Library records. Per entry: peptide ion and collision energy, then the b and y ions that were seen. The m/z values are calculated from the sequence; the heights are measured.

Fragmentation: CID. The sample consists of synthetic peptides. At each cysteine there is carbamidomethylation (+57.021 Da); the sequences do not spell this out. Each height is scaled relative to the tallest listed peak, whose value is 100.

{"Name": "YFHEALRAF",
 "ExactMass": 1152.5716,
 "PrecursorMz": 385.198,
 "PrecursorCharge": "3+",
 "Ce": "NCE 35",
 "peak_list": {"495.761": [100, "y(8)^2"],"422.227": [23, "y(7)^2"],"506.309": [17, "y(4)"],"393.224": [10, "y(3)"],"311.139": [9, "b(2)"],"577.241": [6, "b(4)"],"448.198": [5, "b(3)"],"706.388": [5, "y(6)"],"324.642": [4, "b(5)^2"],"166.086": [3, "y(1)"],"289.176": [3, "y(5)^2"],"494.754": [3, "b(8)^2"],"237.123": [2, "y(2)"],"253.658": [2, "y(4)^2"],"459.235": [2, "b(7)^2"]}}

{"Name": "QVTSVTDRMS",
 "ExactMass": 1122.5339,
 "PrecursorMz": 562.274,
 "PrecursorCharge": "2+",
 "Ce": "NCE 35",
 "peak_list": {"509.753": [100, "b(9)^2"],"609.266": [68, "y(5)"],"896.414": [30, "y(8)"],"508.218": [16, "y(4)"],"795.367": [16, "y(7)"],"444.233": [14, "b(8)^2"],"498.245": [14, "y(9)^2"],"708.334": [14, "y(6)"],"448.711": [11, "y(8)^2"],"887.458": [9, "b(8)"],"228.134": [7, "b(2)"],"237.090": [7, "y(2)"],"329.182": [7, "b(3)"],"393.191": [7, "y(3)"],"731.357": [7, "b(7)"],"416.214": [5, "b(4)"],"515.282": [5, "b(5)"],"398.187": [2, "y(7)^2"]}}

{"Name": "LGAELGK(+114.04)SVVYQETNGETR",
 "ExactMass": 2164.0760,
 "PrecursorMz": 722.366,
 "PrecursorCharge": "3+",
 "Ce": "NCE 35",
 "peak_list": {"841.411": [100, "y(14)^2"],"549.247": [42, "y(9)^2"],"1068.605": [42, "b(10)"],"897.953": [39, "y(15)^2"],"677.321": [38, "y(6)"],"806.364": [36, "y(7)"],"680.367": [31, "b(12)^2"],"484.277": [25, "b(5)"],"783.436": [22, "b(7)"],"969.536": [22, "b(9)"],"934.422": [21, "y(8)"],"371.193": [19, "b(4)"],"462.231": [18, "y(4)"],"576.274": [18, "y(5)"],"795.412": [17, "b(14)^2"],"962.474": [17, "y(16)^2"],"1097.486": [17, "y(9)"],"616.338": [16, "b(11)^2"],"744.888": [16, "b(13)^2"],"541.298": [15, "b(6)"],"812.900": [13, "y(13)^2"],"852.434": [13, "b(15)^2"],"276.167": [10, "y(2)"],"1026.503": [10, "y(18)^2"],"598.781": [9, "y(10)^2"],"1231.668": [9, "b(11)"],"648.315": [8, "y(11)^2"],"691.831": [8, "y(12)^2"],"870.468": [8, "b(8)"],"997.993": [8, "y(17)^2"],"467.715": [7, "y(8)^2"],"534.806": [7, "b(10)^2"],"405.209": [6, "y(3)"],"485.272": [5, "b(9)^2"],"880.944": [5, "b(16)^2"],"995.989": [5, "b(18)^2"],"1196.554": [5, "y(10)"],"945.466": [4, "b(17)^2"],"242.150": [3, "b(3)"],"1359.727": [3, "b(12)"],"339.164": [2, "y(6)^2"]}}

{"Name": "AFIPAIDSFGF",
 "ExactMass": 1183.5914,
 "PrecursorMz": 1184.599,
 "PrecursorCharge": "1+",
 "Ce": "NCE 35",
 "peak_list": {"853.409": [100, "y(8)"],"1019.520": [71, "b(10)"],"962.498": [33, "b(9)"],"966.493": [18, "y(9)"],"613.371": [16, "b(6)"],"815.430": [9, "b(8)"],"370.176": [8, "y(3)"],"500.287": [8, "b(5)"],"685.319": [6, "y(6)"],"457.208": [3, "y(4)"],"728.398": [3, "b(7)"],"429.250": [2, "b(4)"],"572.235": [2, "y(5)"],"756.356": [1, "y(7)"],"1113.562": [1, "y(10)"]}}

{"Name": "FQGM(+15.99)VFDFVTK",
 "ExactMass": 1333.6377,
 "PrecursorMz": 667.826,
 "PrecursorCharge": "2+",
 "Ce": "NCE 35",
 "peak_list": {"1059.518": [100, "y(9)"],"756.393": [32, "y(6)"],"276.134": [23, "b(2)"],"855.461": [20, "y(7)"],"494.297": [15, "y(4)"],"609.324": [12, "y(5)"],"841.355": [10, "b(7)"],"579.260": [7, "b(5)"],"1002.496": [7, "y(8)"],"480.191": [6, "b(4)"],"1087.492": [6, "b(9)"],"248.160": [5, "y(2)"],"333.156": [4, "b(3)"],"347.229": [3, "y(3)"],"726.328": [3, "b(6)"],"1188.539": [3, "b(10)"],"988.423": [2, "b(8)"],"530.263": [1, "y(9)^2"]}}

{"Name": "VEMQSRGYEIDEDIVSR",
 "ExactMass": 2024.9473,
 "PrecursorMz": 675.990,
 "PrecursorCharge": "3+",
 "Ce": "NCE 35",
 "peak_list": {"899.425": [100, "y(15)^2"],"833.400": [80, "y(7)"],"654.798": [43, "b(11)^2"],"540.743": [40, "b(9)^2"],"648.309": [39, "y(11)^2"],"597.285": [37, "b(10)^2"],"589.330": [29, "y(5)"],"776.833": [29, "b(13)^2"],"719.319": [27, "b(12)^2"],"946.484": [24, "y(8)"],"718.373": [23, "y(6)"],"1080.478": [20, "b(9)"],"361.219": [18, "y(3)"],"474.303": [17, "y(4)"],"882.909": [17, "b(15)^2"],"951.435": [15, "b(8)"],"262.151": [14, "y(2)"],"769.876": [14, "y(13)^2"],"476.221": [12, "b(8)^2"],"963.947": [12, "y(16)^2"],"1075.527": [11, "y(9)"],"229.118": [10, "b(2)"],"619.799": [10, "y(10)^2"],"473.746": [9, "y(8)^2"],"538.267": [8, "y(9)^2"],"417.204": [6, "y(7)^2"],"788.372": [6, "b(7)"],"926.425": [6, "b(16)^2"],"575.249": [5, "b(5)"],"731.350": [5, "b(6)"],"1193.562": [5, "b(10)"],"360.159": [4, "b(3)"],"394.690": [4, "b(7)^2"],"488.217": [4, "b(4)"],"726.360": [4, "y(12)^2"],"295.169": [3, "y(5)^2"],"359.690": [2, "y(6)^2"],"366.179": [1, "b(6)^2"]}}

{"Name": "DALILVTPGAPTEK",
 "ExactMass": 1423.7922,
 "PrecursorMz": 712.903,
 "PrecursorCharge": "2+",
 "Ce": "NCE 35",
 "peak_list": {"699.367": [100, "y(7)"],"800.415": [91, "y(8)"],"625.392": [55, "b(6)"],"899.483": [52, "y(9)"],"1012.567": [52, "y(10)"],"726.440": [38, "b(7)"],"474.256": [30, "y(4)"],"526.324": [30, "b(5)"],"951.551": [27, "b(10)"],"413.239": [26, "b(4)"],"300.155": [18, "b(3)"],"1125.651": [7, "y(11)"],"563.329": [6, "y(11)^2"],"545.293": [4, "y(5)"],"619.871": [4, "y(12)^2"],"602.314": [3, "y(6)"],"655.390": [3, "y(13)^2"],"880.514": [3, "b(9)"],"1278.694": [2, "b(13)"],"823.492": [1, "b(8)"]}}

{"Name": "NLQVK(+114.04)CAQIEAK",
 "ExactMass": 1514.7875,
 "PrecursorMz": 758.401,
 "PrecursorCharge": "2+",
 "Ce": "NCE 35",
 "peak_list": {"701.380": [100, "y(11)^2"],"1061.541": [82, "y(8)"],"819.403": [79, "y(7)"],"1160.609": [57, "y(9)"],"356.193": [35, "b(3)"],"659.372": [24, "y(6)"],"455.261": [22, "b(4)"],"460.277": [22, "y(4)"],"1169.609": [22, "b(9)"],"644.838": [21, "y(10)^2"],"697.399": [19, "b(5)"],"588.335": [18, "y(5)"],"347.193": [17, "y(3)"],"1298.652": [17, "b(10)"],"1288.668": [13, "y(10)"],"1056.526": [11, "b(8)"],"531.274": [10, "y(8)^2"],"580.808": [10, "y(9)^2"],"1369.689": [8, "b(11)"],"928.467": [7, "b(7)"],"857.430": [5, "b(6)"],"218.150": [4, "y(2)"],"228.134": [4, "b(2)"],"685.348": [3, "b(11)^2"],"330.190": [2, "y(6)^2"],"649.830": [2, "b(10)^2"],"410.205": [1, "y(7)^2"],"585.308": [1, "b(9)^2"]}}